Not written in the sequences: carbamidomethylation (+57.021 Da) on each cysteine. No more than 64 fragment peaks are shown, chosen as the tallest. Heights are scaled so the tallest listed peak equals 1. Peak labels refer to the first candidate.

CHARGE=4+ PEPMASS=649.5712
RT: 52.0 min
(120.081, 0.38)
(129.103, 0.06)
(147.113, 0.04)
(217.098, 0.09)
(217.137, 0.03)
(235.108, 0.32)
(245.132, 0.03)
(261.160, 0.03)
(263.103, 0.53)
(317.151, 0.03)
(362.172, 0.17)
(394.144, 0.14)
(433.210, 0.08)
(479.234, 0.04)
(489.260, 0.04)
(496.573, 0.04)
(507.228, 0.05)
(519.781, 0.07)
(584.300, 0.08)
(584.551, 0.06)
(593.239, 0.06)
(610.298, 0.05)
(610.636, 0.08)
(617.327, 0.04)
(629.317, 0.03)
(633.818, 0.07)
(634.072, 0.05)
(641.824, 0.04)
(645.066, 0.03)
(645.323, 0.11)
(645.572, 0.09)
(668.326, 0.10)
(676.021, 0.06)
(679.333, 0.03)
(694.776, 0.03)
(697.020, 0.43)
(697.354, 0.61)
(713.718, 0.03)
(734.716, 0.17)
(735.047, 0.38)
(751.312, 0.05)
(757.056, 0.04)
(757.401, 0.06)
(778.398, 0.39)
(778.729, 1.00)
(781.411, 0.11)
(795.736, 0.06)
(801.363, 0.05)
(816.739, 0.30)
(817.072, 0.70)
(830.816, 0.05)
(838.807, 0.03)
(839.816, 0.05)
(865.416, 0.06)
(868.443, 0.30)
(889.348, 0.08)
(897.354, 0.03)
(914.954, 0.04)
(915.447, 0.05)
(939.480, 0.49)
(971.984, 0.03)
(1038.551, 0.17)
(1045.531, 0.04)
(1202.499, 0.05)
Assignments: 147.113 is y1 +K, 489.260 is y8^2, 679.333 is y11^2 +HNE, 801.363 is y13^2 +DE, 865.416 is y14^2 +K, 914.954 is y15^2 +V, 610.298 is y15^3, 697.020 is y17^3 +FI, 734.716 is y18^3 +I, 778.398 is y19^3 +M, 816.739 is y20^3 +D, 263.103 is b2 +FD, 394.144 is b3 +M, 507.228 is b4 +I, 129.103 is y1-18, 235.108 is a2, 479.234 is a4, 645.066 is p-18^4, 645.323 is p-17^4, 217.137 is internal MI-28, 245.132 is internal MI, 261.160 is internal IF, 120.081 is imm F, 610.636 is y15^3 13C, 645.572 is p-17^4 13C, 697.354 is y17^3 13C, 735.047 is y18^3 13C, 778.729 is y19^3 13C, 817.072 is y20^3 13C, 915.447 is y15^2 13C
Top candidate: FDMIFIVKDEHNEERDVM(+15.99)LAK
How sure: 99%
Intensity explained: 69%
Bonds covered: 10 of 20
Source protein: DNA replication licensing factor MCM5 (MCM5, P33992)
Organism: Homo sapiens
Neutral mass: 2594.256 Da

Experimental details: The sample was obtained from Homo sapiens. The digesting enzyme was trypsin. Frag. method: HCD.